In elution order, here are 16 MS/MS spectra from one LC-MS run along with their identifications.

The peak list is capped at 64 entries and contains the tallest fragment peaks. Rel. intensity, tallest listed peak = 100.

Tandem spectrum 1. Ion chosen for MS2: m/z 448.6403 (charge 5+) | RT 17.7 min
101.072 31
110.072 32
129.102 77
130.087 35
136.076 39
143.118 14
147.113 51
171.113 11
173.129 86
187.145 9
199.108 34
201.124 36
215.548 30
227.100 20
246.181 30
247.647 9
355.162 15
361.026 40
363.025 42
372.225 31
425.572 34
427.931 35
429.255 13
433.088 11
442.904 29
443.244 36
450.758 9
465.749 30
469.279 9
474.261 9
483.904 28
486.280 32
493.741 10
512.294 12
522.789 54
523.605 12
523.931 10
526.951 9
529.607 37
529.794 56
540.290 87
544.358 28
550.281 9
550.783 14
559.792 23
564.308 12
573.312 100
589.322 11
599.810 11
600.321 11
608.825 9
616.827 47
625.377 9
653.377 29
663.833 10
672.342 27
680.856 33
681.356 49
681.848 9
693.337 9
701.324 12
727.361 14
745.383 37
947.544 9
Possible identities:
  ARPSQLPEQSSSAQQNARRK, 99%
Marked peaks:
- 147.113: y1
- 450.758: y7++
- 486.280: y8++
- 529.794: y9++
- 573.312: y10++
- 616.827: y11++
- 680.856: y12++
- 745.383: y13++
- 529.607: y14+++
- 540.290: b5
- 653.377: b6
- 129.102: y1-H2O
- 130.087: y1-NH3
- 564.308: y10-H2O++
- 672.342: y12-NH3++
- 512.294: a5
- 625.377: a6
- 355.162: int(PEQ)
- 101.072: imm. Q
- 681.356: y12++ isotope

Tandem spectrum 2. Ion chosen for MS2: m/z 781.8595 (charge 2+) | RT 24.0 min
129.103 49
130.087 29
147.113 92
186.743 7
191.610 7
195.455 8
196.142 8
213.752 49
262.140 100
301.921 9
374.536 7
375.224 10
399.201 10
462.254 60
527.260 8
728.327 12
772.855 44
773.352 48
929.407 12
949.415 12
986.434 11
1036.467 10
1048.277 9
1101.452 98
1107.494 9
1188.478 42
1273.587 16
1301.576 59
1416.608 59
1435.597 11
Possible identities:
  [+42.0106]-AERGASGGGSGGDSLDK, 99%
Marked peaks:
- 147.113: y1
- 262.140: y2
- 375.224: y3
- 462.254: y4
- 949.415: y11
- 1036.467: y12
- 1107.494: y13
- 399.201: b3
- 527.260: b5
- 728.327: b8
- 929.407: b11
- 986.434: b12
- 1101.452: b13
- 1188.478: b14
- 1301.576: b15
- 1416.608: b16
- 129.103: y1-H2O
- 130.087: y1-NH3
- 1273.587: a15
- 772.855: precursor-H2O++
- 773.352: precursor-NH3++

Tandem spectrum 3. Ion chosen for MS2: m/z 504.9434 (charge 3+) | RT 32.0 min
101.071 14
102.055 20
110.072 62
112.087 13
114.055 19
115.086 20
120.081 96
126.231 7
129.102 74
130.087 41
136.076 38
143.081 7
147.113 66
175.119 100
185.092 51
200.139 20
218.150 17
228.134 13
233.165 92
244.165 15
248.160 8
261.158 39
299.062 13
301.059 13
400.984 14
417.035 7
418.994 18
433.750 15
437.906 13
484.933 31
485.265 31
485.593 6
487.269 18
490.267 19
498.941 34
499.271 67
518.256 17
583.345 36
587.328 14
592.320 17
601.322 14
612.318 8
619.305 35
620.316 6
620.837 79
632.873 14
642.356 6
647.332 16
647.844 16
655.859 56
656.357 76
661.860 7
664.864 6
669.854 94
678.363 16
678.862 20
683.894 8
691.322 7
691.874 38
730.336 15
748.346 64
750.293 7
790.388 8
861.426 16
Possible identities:
  [+42.0106]-AAAGARGLRATYHR, 90%
Marked peaks:
- 175.119: y1
- 647.332: y5
- 487.269: y8++
- 664.864: y12++
- 114.055: b1
- 185.092: b2
- 433.750: b9++
- 601.322: b12++
- 669.854: b13++
- 620.837: y11-NH3++
- 655.859: y12-H2O++
- 656.357: y12-NH3++
- 691.874: y13-NH3++
- 592.320: b12-H2O++
- 228.134: a3
- 498.941: precursor-H2O+++
- 499.271: precursor-NH3+++
- 115.086: int(AA-CO)
- 143.081: int(AA)
- 110.072: imm. H
- 112.087: imm. R-NH3
- 136.076: imm. Y

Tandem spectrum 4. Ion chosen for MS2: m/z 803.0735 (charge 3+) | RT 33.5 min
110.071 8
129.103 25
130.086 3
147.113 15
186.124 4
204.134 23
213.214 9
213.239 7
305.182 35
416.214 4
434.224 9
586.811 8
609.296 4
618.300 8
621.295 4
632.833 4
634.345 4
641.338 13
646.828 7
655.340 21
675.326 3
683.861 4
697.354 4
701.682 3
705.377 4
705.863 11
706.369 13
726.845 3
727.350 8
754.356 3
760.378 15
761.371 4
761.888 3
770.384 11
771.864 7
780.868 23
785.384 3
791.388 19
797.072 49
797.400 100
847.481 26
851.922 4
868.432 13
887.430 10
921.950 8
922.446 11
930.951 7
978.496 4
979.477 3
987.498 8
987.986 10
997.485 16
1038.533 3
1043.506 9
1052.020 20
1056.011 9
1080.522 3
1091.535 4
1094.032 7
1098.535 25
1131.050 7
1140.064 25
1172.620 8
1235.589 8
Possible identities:
  KPAPRAPEPNNHTEYASIETGK, 99%
Marked peaks:
- 147.113: y1
- 204.134: y2
- 305.182: y3
- 434.224: y4
- 634.345: y6
- 705.377: y7
- 868.432: y8
- 997.485: y9
- 1098.535: y10
- 1235.589: y11
- 618.300: y11++
- 675.326: y12++
- 780.868: y14++
- 1056.011: y19++
- 1091.535: y20++
- 1140.064: y21++
- 760.378: y21+++
- 847.481: b8
- 1172.620: b11
- 586.811: b11++
- 655.340: b12++
- 705.863: b13++
- 770.384: b14++
- 851.922: b15++
- 887.430: b16++
- 930.951: b17++
- 987.498: b18++
- 1052.020: b19++
- 1131.050: b21++
- 129.103: y1-H2O
- 130.086: y1-NH3
- 186.124: y2-H2O
- 416.214: y4-H2O
- 979.477: y9-H2O
- 1080.522: y10-H2O
- 609.296: y11-H2O++
- 771.864: y14-H2O++
- 646.828: b12-NH3++
- 697.354: b13-NH3++
- 761.371: b14-H2O++
- 921.950: b17-H2O++
- 922.446: b17-NH3++
- 978.496: b18-H2O++
- 1043.506: b19-NH3++
- 1094.032: b20-NH3++
- 797.072: precursor-H2O+++
- 797.400: precursor-NH3+++
- 110.071: imm. H
- 706.369: b13++ isotope

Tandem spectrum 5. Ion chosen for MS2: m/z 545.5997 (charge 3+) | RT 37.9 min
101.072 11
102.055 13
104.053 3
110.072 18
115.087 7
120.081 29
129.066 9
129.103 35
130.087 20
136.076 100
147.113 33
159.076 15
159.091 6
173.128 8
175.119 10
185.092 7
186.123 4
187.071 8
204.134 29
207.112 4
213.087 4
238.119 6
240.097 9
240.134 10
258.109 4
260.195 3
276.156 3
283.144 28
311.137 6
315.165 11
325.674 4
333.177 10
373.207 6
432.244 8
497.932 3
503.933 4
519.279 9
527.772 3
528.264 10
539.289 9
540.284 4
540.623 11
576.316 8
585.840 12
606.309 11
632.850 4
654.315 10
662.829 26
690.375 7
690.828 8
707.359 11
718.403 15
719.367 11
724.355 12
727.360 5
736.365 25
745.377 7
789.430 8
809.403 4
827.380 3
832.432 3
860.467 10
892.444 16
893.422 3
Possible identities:
  YFQRMTTTSSVEGK, 99%
Marked peaks:
- 147.113: y1
- 204.134: y2
- 333.177: y3
- 432.244: y4
- 519.279: y5
- 606.309: y6
- 707.359: y7
- 662.829: y12++
- 736.365: y13++
- 311.137: b2
- 827.380: b6
- 129.103: y1-H2O
- 130.087: y1-NH3
- 186.123: y2-H2O
- 315.165: y3-H2O
- 654.315: y12-NH3++
- 727.360: y13-H2O++
- 283.144: a2
- 159.076: int(EG-CO)
- 187.071: int(EG)
- 101.072: imm. Q
- 102.055: imm. E
- 104.053: imm. M
- 120.081: imm. F
- 136.076: imm. Y

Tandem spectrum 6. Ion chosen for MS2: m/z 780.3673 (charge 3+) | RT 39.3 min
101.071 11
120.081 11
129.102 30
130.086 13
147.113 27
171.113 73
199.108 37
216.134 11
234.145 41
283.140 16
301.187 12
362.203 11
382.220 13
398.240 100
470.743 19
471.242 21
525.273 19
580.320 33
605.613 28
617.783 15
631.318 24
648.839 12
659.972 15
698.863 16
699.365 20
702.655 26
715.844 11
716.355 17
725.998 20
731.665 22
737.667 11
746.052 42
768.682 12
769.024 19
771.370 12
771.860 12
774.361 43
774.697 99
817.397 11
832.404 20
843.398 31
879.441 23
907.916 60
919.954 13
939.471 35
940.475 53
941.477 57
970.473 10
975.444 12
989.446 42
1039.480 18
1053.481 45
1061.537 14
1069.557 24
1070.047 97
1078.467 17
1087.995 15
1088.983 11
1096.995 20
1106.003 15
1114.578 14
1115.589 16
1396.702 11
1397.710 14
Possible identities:
  FGVEQDRMDRSAVGHEYQSK, 90%
Marked peaks:
- 147.113: y1
- 234.145: y2
- 362.203: y3
- 525.273: y4
- 631.318: y11++
- 832.404: b7
- 1078.467: b9
- 617.783: b10++
- 843.398: b15++
- 907.916: b16++
- 989.446: b17++
- 1053.481: b18++
- 1096.995: b19++
- 129.102: y1-H2O
- 130.086: y1-NH3
- 216.134: y2-H2O
- 1087.995: b19-H2O++
- 774.361: precursor-H2O+++
- 774.697: precursor-NH3+++
- 101.071: imm. Q
- 120.081: imm. F

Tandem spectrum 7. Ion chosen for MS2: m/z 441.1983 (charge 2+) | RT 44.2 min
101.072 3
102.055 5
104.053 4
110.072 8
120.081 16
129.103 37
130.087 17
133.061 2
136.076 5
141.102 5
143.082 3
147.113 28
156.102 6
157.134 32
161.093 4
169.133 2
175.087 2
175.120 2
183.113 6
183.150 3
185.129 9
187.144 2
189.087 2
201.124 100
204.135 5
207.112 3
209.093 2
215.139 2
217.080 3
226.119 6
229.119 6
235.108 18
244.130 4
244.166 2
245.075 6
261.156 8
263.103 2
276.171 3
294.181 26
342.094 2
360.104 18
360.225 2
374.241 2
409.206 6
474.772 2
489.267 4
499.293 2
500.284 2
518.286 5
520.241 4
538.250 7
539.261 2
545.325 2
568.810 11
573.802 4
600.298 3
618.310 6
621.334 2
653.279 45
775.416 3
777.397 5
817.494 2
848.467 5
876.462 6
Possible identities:
  DIDEDFK, 99%
Marked peaks:
- 147.113: y1
- 294.181: y2
- 409.206: y3
- 538.250: y4
- 653.279: y5
- 229.119: b2
- 129.103: y1-H2O
- 130.087: y1-NH3
- 276.171: y2-H2O
- 520.241: y4-H2O
- 201.124: a2
- 217.080: int(DE-CO)
- 235.108: int(DF-CO)
- 245.075: int(DE)
- 263.103: int(DF)
- 342.094: int(DED-H2O)
- 360.104: int(DED)
- 102.055: imm. E
- 120.081: imm. F

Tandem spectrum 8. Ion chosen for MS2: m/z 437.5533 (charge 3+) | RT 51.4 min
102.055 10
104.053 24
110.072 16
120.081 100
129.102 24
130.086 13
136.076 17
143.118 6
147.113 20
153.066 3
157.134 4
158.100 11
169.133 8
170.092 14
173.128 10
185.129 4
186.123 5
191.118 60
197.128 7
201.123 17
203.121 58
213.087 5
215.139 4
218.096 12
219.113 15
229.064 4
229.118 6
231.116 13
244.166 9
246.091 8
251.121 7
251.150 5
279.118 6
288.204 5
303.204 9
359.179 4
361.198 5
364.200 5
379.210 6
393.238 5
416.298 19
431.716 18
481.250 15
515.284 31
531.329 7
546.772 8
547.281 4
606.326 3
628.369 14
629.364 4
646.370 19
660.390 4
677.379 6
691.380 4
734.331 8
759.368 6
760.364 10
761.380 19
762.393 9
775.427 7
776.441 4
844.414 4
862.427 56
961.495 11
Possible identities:
  AFMVTDDDIRK, 99%
Marked peaks:
- 147.113: y1
- 416.298: y3
- 531.329: y4
- 761.380: y6
- 862.427: y7
- 431.716: y7++
- 961.495: y8
- 481.250: y8++
- 546.772: y9++
- 219.113: b2
- 129.102: y1-H2O
- 130.086: y1-NH3
- 844.414: y7-H2O
- 191.118: a2
- 173.128: int(VT-CO)
- 201.123: int(VT)
- 203.121: int(MV-CO)
- 229.118: int(DI)
- 231.116: int(MV)
- 251.121: int(FM-CO)
- 279.118: int(FM)
- 104.053: imm. M
- 120.081: imm. F

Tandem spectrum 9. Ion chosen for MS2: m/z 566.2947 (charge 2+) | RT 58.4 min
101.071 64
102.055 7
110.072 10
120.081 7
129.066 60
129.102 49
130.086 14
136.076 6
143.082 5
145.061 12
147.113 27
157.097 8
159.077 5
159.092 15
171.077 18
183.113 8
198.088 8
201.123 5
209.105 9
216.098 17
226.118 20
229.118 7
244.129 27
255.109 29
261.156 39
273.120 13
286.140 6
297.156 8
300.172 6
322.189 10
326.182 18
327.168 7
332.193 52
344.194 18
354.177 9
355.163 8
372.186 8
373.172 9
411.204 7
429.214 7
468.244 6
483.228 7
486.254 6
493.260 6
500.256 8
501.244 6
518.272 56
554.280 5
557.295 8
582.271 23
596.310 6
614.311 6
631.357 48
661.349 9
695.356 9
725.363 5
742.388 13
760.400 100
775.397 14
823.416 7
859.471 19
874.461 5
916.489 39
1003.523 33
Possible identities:
  GASGVELWANK, 99%
Marked peaks:
- 147.113: y1
- 261.156: y2
- 332.193: y3
- 518.272: y4
- 631.357: y5
- 760.400: y6
- 859.471: y7
- 916.489: y8
- 1003.523: y9
- 129.066: b2
- 216.098: b3
- 273.120: b4
- 372.186: b5
- 614.311: b7
- 129.102: y1-H2O
- 130.086: y1-NH3
- 244.129: y2-NH3
- 501.244: y4-NH3
- 742.388: y6-H2O
- 493.260: y9-H2O++
- 198.088: b3-H2O
- 255.109: b4-H2O
- 354.177: b5-H2O
- 596.310: b7-H2O
- 101.071: a2
- 344.194: a5
- 145.061: int(SG)
- 157.097: int(GV)
- 159.077: int(AS)
- 201.123: int(VE-CO)
- 229.118: int(VE)
- 286.140: int(GVE)
- 300.172: int(LW)
- 373.172: int(SGVE)
- 411.204: int(ELW-H2O)
- 429.214: int(ELW)
- 102.055: imm. E
- 159.092: imm. W
Apparently also in the isolation window: AHLMEIQVNGGTVAEK (3+, m/z 566.30): b2 209.105, b3 322.189, b5 582.271, y7 661.349, b6 695.356, y8 775.397, b7 823.416, y9 874.461

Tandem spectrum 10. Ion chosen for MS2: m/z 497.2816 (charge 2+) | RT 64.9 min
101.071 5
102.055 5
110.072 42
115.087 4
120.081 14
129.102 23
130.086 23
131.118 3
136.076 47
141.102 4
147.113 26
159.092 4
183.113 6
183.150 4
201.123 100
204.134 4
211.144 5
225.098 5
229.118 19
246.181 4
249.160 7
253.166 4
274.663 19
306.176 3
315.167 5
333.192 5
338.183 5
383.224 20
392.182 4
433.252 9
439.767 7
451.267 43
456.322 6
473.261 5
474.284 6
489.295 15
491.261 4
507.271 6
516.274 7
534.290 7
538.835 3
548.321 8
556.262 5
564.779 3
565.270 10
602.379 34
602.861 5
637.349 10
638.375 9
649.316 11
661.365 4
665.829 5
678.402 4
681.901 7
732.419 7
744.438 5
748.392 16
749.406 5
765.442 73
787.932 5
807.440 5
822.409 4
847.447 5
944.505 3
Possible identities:
  DLYIRWK, 99%
Marked peaks:
- 147.113: y1
- 333.192: y2
- 489.295: y3
- 602.379: y4
- 765.442: y5
- 383.224: y5++
- 439.767: y6++
- 229.118: b2
- 392.182: b3
- 661.365: b5
- 847.447: b6
- 129.102: y1-H2O
- 130.086: y1-NH3
- 201.123: a2
- 136.076: imm. Y
- 159.092: imm. W

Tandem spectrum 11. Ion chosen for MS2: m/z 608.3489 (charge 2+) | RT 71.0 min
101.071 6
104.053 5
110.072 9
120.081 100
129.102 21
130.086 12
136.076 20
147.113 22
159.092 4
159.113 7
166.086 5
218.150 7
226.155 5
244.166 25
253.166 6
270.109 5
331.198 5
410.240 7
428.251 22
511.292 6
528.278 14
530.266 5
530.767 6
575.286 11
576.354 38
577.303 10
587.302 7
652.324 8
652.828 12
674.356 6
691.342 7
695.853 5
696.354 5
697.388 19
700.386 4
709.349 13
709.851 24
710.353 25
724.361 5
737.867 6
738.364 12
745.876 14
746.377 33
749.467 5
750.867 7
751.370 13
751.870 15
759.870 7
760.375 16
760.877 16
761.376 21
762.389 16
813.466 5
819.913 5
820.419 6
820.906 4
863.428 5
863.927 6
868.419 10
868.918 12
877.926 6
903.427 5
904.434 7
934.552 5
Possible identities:
  [+42.0106]-M[+15.9949]LRQILGQAK, 90%
Marked peaks:
- 147.113: y1
- 218.150: y2
- 587.302: b4
- 700.386: b5
- 813.466: b6
- 129.102: y1-H2O
- 130.086: y1-NH3
- 749.467: b6-CH4SO
- 934.552: b8-CH4SO
- 101.071: imm. Q
- 104.053: imm. M

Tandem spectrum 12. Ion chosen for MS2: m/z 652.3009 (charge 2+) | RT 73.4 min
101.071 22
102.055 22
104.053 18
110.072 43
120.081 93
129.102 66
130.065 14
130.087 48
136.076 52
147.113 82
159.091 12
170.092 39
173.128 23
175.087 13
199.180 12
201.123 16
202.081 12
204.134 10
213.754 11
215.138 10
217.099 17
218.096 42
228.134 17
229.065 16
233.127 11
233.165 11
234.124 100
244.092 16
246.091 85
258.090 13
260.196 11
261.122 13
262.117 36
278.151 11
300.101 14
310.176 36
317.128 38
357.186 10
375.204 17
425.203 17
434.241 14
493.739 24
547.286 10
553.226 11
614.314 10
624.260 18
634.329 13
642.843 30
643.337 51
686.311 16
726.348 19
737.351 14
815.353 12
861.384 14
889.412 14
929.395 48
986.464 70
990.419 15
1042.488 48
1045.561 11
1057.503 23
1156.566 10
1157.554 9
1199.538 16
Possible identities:
  NFLNENFDYK, 99%
Marked peaks:
- 147.113: y1
- 310.176: y2
- 425.203: y3
- 686.311: y5
- 815.353: y6
- 929.395: y7
- 1042.488: y8
- 262.117: b2
- 375.204: b3
- 129.102: y1-H2O
- 130.087: y1-NH3
- 357.186: b3-H2O
- 861.384: b7-H2O
- 234.124: a2
- 102.055: imm. E
- 120.081: imm. F
- 136.076: imm. Y

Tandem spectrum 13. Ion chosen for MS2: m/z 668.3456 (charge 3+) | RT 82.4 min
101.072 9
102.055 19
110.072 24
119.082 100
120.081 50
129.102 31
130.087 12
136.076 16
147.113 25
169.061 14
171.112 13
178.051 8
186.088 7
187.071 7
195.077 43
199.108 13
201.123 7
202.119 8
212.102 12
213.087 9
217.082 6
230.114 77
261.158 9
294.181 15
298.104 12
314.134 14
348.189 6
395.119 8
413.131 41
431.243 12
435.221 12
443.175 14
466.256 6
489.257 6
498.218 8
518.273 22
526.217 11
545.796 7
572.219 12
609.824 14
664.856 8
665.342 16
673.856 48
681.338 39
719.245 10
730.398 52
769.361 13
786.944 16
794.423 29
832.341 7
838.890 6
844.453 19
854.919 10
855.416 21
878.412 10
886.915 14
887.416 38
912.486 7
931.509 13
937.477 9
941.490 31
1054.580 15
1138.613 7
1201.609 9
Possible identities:
  EGEDLIQQLRDSAISSNK, 90%
Marked peaks:
- 147.113: y1
- 261.158: y2
- 348.189: y3
- 435.221: y4
- 489.257: y9++
- 545.796: y10++
- 609.824: y11++
- 673.856: y12++
- 730.398: y13++
- 786.944: y14++
- 844.453: y15++
- 937.477: y17++
- 187.071: b2
- 129.102: y1-H2O
- 130.087: y1-NH3
- 1201.609: y11-NH3
- 664.856: y12-H2O++
- 665.342: y12-NH3++
- 169.061: b2-H2O
- 298.104: b3-H2O
- 413.131: b4-H2O
- 526.217: b5-H2O
- 102.055: a1
- 101.072: imm. Q
Apparently also in the isolation window: TQPTDEEM[+15.9949]LFIYSHFK (3+, m/z 667.98): b2 230.114, y2 294.181, y3 431.243, y4 518.273, y5 681.338, y6 794.423, y7 941.490, y8 1054.580

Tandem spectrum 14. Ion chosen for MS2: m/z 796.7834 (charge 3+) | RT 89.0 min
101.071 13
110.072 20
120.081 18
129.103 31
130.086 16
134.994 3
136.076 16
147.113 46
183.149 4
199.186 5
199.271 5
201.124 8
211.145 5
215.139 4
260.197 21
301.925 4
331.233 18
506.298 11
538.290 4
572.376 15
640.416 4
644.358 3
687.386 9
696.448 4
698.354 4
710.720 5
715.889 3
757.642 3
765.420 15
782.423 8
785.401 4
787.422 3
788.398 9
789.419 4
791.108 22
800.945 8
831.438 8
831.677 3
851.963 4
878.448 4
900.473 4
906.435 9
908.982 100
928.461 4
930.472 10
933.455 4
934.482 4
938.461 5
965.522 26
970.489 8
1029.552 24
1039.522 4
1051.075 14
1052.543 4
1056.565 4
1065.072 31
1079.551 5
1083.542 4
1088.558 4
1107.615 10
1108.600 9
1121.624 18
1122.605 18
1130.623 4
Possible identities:
  RGIEEVGIYRISGVATDIQALK, 90%
Marked peaks:
- 147.113: y1
- 260.197: y2
- 331.233: y3
- 572.376: y5
- 687.386: b12++
- 715.889: b13++
- 765.420: b14++
- 800.945: b15++
- 908.982: b17++
- 965.522: b18++
- 1029.552: b19++
- 1065.072: b20++
- 1121.624: b21++
- 129.103: y1-H2O
- 130.086: y1-NH3
- 1107.615: y21-H2O++
- 900.473: b17-NH3++
- 1056.565: b20-NH3++
- 791.108: precursor-NH3+++
- 201.124: int(IS)
- 101.071: imm. Q
- 136.076: imm. Y

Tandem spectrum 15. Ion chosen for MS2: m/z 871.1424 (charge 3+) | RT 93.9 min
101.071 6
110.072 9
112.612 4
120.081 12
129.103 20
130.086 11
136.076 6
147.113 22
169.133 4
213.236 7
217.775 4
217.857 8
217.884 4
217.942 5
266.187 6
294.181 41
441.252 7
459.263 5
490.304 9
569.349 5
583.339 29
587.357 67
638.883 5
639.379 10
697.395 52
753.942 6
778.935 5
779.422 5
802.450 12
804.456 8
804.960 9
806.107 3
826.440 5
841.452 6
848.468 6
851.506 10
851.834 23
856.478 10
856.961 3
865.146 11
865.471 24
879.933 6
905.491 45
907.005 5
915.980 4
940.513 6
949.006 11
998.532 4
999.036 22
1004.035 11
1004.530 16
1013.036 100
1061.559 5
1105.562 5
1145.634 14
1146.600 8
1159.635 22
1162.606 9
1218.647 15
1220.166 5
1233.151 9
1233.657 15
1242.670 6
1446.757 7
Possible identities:
  VPRVSLERLDLDLTSDSQPPVFK, 99%
Marked peaks:
- 147.113: y1
- 294.181: y2
- 490.304: y4
- 587.357: y5
- 802.450: y7
- 1105.562: y10
- 1218.647: y11
- 1446.757: y13
- 915.980: y16++
- 583.339: b10++
- 697.395: b12++
- 753.942: b13++
- 804.456: b14++
- 905.491: b16++
- 949.006: b17++
- 1013.036: b18++
- 1061.559: b19++
- 1159.635: b21++
- 1233.151: b22++
- 129.103: y1-H2O
- 130.086: y1-NH3
- 1004.035: b18-H2O++
- 1004.530: b18-NH3++
- 169.133: a2
- 865.146: precursor-H2O+++
- 865.471: precursor-NH3+++
- 441.252: int(PPVF)
- 101.071: imm. Q
- 120.081: imm. F
- 804.960: b14++ isotope
- 1233.657: b22++ isotope

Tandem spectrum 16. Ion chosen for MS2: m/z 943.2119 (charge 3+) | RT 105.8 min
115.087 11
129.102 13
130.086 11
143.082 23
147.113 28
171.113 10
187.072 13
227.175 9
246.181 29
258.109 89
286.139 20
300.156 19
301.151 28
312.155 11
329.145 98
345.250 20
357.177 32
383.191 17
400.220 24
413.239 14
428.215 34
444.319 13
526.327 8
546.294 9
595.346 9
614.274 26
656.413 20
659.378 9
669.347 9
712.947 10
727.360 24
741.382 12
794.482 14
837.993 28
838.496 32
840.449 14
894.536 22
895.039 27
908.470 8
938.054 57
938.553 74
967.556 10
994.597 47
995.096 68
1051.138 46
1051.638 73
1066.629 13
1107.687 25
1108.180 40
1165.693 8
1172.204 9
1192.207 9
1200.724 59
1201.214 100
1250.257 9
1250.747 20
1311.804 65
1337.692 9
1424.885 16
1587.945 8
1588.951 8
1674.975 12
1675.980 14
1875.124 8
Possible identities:
  AADAVGEILLSLSYLPTAERLTVVVVK, 99%
Marked peaks:
- 147.113: y1
- 246.181: y2
- 345.250: y3
- 444.319: y4
- 1311.804: y12
- 1424.885: y13
- 712.947: y13++
- 1587.945: y14
- 794.482: y14++
- 1674.975: y15
- 837.993: y15++
- 894.536: y16++
- 938.054: y17++
- 994.597: y18++
- 1051.138: y19++
- 1107.687: y20++
- 1172.204: y21++
- 1200.724: y22++
- 1250.257: y23++
- 143.082: b2
- 258.109: b3
- 329.145: b4
- 428.215: b5
- 614.274: b7
- 727.360: b8
- 840.449: b9
- 129.102: y1-H2O
- 130.086: y1-NH3
- 1192.207: y22-NH3++
- 115.087: a2
- 301.151: a4
- 400.220: a5
- 171.113: int(AV)
- 187.072: int(AD)
- 227.175: int(IL)
- 286.139: int(DAV)
- 300.156: int(GEI)
- 357.177: int(ADAV)
- 413.239: int(GEIL)
- 838.496: y15++ isotope
- 895.039: y16++ isotope
- 938.553: y17++ isotope
- 995.096: y18++ isotope
- 1051.638: y19++ isotope
- 1108.180: y20++ isotope
- 1588.951: y14 isotope
- 1675.980: y15 isotope

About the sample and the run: The sample was taken from Mus musculus. Brain regions lysed in SDS; MED FASP digestion with LysC then trypsin without cysteine alkylation; LC-MS/MS on Q Exactive HF; MaxQuant analysis with total protein approach quantification. Conditions of this sample: strain: C57BL/10J; extract: SDS lysate, MED FASP LysC and trypsin digest. The peptides come from proteins digested with trypsin. The instrument was Q Exactive HF, and the fragmentation method was HCD.